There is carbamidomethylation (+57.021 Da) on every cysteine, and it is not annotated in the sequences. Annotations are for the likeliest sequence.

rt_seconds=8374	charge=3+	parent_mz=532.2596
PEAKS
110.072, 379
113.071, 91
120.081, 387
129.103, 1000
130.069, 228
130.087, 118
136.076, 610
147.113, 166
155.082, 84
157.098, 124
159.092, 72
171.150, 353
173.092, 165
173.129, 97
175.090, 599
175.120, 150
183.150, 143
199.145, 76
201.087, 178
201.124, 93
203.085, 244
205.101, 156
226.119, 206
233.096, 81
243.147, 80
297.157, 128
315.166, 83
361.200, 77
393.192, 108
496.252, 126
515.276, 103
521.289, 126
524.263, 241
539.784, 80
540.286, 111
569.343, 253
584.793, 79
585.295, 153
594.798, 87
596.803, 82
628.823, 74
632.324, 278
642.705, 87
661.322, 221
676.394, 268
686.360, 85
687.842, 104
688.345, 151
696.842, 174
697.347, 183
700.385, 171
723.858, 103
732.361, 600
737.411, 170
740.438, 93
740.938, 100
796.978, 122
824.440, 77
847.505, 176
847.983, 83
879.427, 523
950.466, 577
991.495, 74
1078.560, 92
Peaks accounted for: y2 (361.200) | y3 (524.263) | y4 (661.322) | y5 (732.361) | y6 (879.427) | y7 (950.466) | y8 (1078.560) | y8^2 (539.784) | y9^2 (596.803) | y10^2 (632.324) | y11^2 (696.842) | b2 (203.085) | y11-18^2 (687.842) | y12-17^2 (723.858) | a2 (175.090) | int(AE-28) (173.092) | int(AE) (201.087) | int(NK) (243.147) | imm. H (110.072) | imm. F (120.081) | imm. Y (136.076) | imm. W (159.092) | y11-18^2 M+1 (688.345) | y11^2 M+1 (697.347)
Peptide call: MAEANKAFAHYRW
Conf.: 0.99
Mods: none
Precursor mass error: +3.7 ppm
Intensity explained: 50%
Bond coverage: 10 of 12
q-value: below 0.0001

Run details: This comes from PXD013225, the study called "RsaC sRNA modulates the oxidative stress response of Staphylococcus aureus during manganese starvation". Organism of origin: Staphylococcus aureus. The enzyme used for digestion was trypsin.